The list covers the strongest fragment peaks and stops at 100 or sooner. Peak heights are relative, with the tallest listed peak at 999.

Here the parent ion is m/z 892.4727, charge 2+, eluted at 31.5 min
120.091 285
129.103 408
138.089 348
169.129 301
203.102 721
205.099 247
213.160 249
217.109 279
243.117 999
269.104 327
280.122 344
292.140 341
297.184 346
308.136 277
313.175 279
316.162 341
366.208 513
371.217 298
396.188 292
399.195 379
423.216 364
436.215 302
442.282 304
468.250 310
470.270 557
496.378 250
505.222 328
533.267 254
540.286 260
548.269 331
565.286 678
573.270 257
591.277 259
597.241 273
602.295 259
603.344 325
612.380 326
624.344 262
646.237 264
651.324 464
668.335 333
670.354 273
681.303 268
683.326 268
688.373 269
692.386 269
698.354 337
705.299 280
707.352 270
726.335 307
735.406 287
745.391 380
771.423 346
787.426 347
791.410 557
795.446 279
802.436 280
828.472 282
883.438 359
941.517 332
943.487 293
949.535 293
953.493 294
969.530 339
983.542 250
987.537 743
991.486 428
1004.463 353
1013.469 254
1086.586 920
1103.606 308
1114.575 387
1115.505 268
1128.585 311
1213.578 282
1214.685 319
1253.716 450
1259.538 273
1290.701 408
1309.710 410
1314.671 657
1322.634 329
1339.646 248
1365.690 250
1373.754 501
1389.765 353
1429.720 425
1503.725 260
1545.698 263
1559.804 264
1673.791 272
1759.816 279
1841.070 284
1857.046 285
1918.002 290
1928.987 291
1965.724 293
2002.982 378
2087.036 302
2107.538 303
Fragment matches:
203.102  y2
698.354  y6
1114.575  y10
1314.671  y12
470.270  b4
771.423  b7
987.537  b9
1086.586  b10
1214.685  b11
540.286  b5-17
969.530  b9-18
1253.716  b12-18
Leading candidate: KNQVSLTCLVKGFYPS - 90%
Elemental formula: C81H130N20O23S
Calculated monoisotopic mass: 1782.9338 Da
Intensity explained: 17%
Bond coverage: 7 of 15
Stretches of unproven order: K1-V4, S5-L6, C8-L9, G12-Y14, P15-S16

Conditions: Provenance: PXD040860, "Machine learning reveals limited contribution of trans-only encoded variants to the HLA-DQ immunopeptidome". The sample was sourced from Homo sapiens. Sample details: run type: fraction series; strain: IHW09052; material: HLA-homozygous B lymphoblastoid cells; medium: RPMI with 15% fetal bovine serum and sodium pyruvate; extract: HLA-DQ-bound peptides (SPVL3 antibody affinity eluate); fraction: RP-HPLC fraction 24. The workflow contained no protease digestion step. Which instrument? TripleTOF 5600.